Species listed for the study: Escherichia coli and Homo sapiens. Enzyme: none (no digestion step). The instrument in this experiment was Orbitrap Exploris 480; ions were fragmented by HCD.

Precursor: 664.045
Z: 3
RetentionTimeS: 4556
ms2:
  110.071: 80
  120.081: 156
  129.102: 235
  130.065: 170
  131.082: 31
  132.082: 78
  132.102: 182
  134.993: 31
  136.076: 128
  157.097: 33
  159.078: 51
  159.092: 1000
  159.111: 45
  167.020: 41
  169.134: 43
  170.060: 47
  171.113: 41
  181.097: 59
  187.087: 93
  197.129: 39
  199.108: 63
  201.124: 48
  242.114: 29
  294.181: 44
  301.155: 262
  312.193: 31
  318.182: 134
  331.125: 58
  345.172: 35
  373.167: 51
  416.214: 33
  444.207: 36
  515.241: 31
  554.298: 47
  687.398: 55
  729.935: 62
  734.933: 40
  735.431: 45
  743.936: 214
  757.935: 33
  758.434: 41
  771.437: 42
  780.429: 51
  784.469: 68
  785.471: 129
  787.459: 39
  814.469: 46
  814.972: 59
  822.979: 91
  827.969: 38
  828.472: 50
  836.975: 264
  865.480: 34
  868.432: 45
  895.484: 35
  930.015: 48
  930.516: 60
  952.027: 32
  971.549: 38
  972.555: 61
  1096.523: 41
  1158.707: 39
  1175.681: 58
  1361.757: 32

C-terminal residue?
Leucine or isoleucine [L/I].

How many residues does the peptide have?
Residues: 17.

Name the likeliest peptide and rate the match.
#1 ASGDLAKKKIYPTIWWL | 99%

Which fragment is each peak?
131.08,a2
132.10,y1
136.08,Imm-Y
159.08,b2
159.09,Imm-W
171.11,int(PT-CO)
181.10,int(PT-H2O)
199.11,int(PT)
294.18,int(PTI-H2O)
312.19,int(PTI)
318.18,y2
331.13,b4
345.17,int(WW-CO)
373.17,int(WW)
416.21,a5
444.21,b5
687.40,b13++
729.94,y11-NH3++
734.93,b14-H2O++
735.43,b14-H2O++ iso1
743.94,b14++
771.44,b8
827.97,b15-H2O++
828.47,b15-H2O++ iso1
836.98,b15++
930.02,b16++
930.52,b16++ iso1
1175.68,b11

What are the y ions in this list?
y1 and y2.

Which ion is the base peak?
The ion observed at m/z 159.092 is Imm-W. It represents the immonium ion of tryptophan.

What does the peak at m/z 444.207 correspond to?
mz=444.207; ion=b5; description=the first 5 residues (ASGDL), charge 1+

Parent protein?
Glucose-6-phosphate 1-dehydrogenase (G6PD, P11413, Homo sapiens), residues 39 to 55.